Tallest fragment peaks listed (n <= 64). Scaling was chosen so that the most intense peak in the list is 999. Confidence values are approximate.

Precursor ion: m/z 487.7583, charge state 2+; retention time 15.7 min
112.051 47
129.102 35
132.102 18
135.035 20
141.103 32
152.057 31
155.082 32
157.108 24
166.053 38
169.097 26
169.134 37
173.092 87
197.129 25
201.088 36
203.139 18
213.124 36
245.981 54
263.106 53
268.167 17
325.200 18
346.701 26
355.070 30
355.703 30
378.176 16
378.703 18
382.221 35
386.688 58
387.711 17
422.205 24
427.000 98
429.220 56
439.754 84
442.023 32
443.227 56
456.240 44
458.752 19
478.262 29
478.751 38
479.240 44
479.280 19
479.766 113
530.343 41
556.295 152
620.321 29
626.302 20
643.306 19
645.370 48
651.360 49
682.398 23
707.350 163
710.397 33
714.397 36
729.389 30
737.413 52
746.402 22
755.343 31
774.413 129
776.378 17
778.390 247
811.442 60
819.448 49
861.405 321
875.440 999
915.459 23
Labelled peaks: {"141.103": "internal PA-CO", "166.053": "y1", "169.097": "internal PA", "169.134": "a2", "197.129": "b2", "268.167": "b3", "346.701": "b7-H2O++", "355.703": "b7++", "429.220": "y8-H2O++", "478.751": "p-H2O++", "620.321": "y5", "682.398": "a7", "707.350": "y6", "710.397": "b7", "778.390": "y7", "811.442": "y8-CH4SO", "875.440": "y8"}
Peptide matches:
- VPASQRAVM(+15.99) | near certain, 99%
Elemental formula: C40H71N13O13S
Explained intensity: 45%
Backbone bonds with an ion: 6 of 8
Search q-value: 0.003
Protein: ATPase family AAA domain-containing protein 2B (ATAD2B, Q9ULI0)
Protein's organism: Homo sapiens
Measured neutral mass: 973.502 Da
Order taken from the database: Q5-A7

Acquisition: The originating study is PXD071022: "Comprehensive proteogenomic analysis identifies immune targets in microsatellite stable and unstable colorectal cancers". Source species: Homo sapiens. Sample conditions: material: primary tumor tissue (colon); clinical group: colorectal adenocarcinoma; extract: HLA class I peptides (W6/32 immunoprecipitation). The spectra come from peptides that were not subjected to protease digestion. MS/MS acquired on Orbitrap Ascend.